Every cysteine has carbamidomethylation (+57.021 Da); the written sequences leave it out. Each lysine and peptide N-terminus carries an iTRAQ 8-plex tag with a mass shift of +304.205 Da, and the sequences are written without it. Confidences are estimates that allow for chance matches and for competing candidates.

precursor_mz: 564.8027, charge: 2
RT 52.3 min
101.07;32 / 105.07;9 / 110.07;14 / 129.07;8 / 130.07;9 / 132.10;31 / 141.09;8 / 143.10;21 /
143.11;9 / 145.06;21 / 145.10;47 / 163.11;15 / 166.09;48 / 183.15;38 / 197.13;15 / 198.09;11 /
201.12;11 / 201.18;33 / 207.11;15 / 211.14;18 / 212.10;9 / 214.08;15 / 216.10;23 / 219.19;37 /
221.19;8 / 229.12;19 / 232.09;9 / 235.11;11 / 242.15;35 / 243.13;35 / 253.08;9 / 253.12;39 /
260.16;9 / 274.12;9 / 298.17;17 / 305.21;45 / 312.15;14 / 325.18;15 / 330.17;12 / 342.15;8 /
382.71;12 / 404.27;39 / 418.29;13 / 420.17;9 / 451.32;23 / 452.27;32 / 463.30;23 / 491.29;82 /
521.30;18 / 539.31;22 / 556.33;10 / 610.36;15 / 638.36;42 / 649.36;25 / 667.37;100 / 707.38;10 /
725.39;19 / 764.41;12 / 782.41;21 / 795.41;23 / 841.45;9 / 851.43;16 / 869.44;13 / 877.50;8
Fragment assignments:
  491.29 b1
  638.36 b2
  242.15 y2-H2O
  243.13 y2-NH3
  101.07 Q immonium
  132.10 y1
  463.30 a1
  782.41 b4
  725.39 b3
  851.43 b5-H2O
  214.08 int(SGS-H2O)
  610.36 a2
  869.44 b5
  764.41 b4-H2O
  330.17 y3-NH3
  707.38 b3-H2O
  260.16 y2
  232.09 int(SGS)
  841.45 a5
First choice: WFSGSQL, almost certain
Mods: only the fixed ones | Elemental formula: C46[13C]7H77N12[15N]O14 | Monoisotopic mass: 1127.5918 Da | Mass error: -0.9 ppm | Intensity explained: 32% | Taxon: Penaeus vannamei | Precursor neutral mass: 1127.591 Da | Termini: one end was not made by the enzyme | Order not shown by the fragments: none

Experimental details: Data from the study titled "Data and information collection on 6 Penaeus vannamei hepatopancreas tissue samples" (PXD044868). Species of origin: Penaeus vannamei. Recorded for this sample: material: hepatopancreas; treatment: white spot syndrome virus infection; time: 12 h post infection. Cleavage enzyme: trypsin. Instrument for these spectra: Q Exactive HF.